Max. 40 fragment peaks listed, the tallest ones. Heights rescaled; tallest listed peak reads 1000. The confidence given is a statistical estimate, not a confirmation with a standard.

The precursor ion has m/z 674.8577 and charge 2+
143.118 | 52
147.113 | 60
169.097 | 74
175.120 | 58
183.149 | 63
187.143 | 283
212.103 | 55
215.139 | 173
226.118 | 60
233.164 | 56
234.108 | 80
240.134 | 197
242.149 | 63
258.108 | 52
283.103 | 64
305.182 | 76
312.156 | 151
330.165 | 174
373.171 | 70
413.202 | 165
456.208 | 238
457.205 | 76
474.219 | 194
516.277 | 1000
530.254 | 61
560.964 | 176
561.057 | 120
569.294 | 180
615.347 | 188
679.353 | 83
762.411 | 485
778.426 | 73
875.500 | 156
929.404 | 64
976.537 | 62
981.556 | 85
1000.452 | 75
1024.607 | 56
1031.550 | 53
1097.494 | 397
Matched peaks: {"147.113": "y1 +K", "305.182": "y3 +TG", "516.277": "y5 +PN", "615.347": "y6 +V", "762.411": "y7 +F", "875.500": "y8 +I", "976.537": "y9 +T", "373.171": "b3 +[+43.0058]-TLD", "474.219": "b4 +T", "240.134": "b2-H2O", "456.208": "b4-H2O", "569.294": "b5-H2O", "187.143": "int. TI-CO", "212.103": "int. PN", "215.139": "int. TI", "312.156": "int. LDT-H2O", "330.165": "int. LDT"}
Rank 1: [+43.0058]-TLDTIFVPNTGK
Conf.: 0.99
Modified residues: carbamylation on the N-terminus
Formula: C60H97N15O20
Precursor error: -1.9 ppm
Matched intensity: 64%
Backbone bonds with an ion: 7 of 11
Species: Homo sapiens
Measured neutral mass: 1347.701 Da

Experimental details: Taxonomy: Homo sapiens. Conditions of this sample: strain: NB4; material: cells; medium: RPMI-1640; method: label-free nanoLC-MS/MS, Q Exactive, Top10 HCD. Fragmentation mode: HCD.